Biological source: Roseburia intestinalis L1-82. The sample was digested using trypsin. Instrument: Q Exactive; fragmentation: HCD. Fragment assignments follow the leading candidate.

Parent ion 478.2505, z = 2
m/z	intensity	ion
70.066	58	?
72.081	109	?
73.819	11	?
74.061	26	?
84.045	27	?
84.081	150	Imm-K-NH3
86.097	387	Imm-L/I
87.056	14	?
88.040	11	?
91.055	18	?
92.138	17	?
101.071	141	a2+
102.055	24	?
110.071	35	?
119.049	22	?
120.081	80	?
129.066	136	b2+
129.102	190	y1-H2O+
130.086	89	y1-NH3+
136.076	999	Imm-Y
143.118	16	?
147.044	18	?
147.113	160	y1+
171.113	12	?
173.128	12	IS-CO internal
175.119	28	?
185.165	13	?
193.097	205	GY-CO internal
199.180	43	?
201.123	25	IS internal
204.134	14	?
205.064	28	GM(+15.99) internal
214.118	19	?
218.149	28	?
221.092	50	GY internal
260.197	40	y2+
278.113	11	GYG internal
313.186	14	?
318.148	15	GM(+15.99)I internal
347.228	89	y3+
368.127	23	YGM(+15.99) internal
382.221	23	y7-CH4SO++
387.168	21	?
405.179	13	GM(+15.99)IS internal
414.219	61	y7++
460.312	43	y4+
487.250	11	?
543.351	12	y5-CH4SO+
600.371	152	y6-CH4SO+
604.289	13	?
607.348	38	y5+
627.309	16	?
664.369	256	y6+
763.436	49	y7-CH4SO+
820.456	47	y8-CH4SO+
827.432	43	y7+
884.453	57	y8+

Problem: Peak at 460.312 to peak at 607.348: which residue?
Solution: Here the gap is 147.036, a match for methionine (M) with oxidation with its residue mass of 147.035.

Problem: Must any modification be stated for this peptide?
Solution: Yes, modified as follows: oxidation on M5.

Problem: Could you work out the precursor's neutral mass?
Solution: 954.486 Da; that is (m/z − 1.00728) times 2.

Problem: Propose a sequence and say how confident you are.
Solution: AGYGM(+15.99)ISLK
Estimated confidence: almost certain
Other candidates: none

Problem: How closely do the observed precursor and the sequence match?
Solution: We calculate m/z 478.2495, so the error is +2.1 ppm.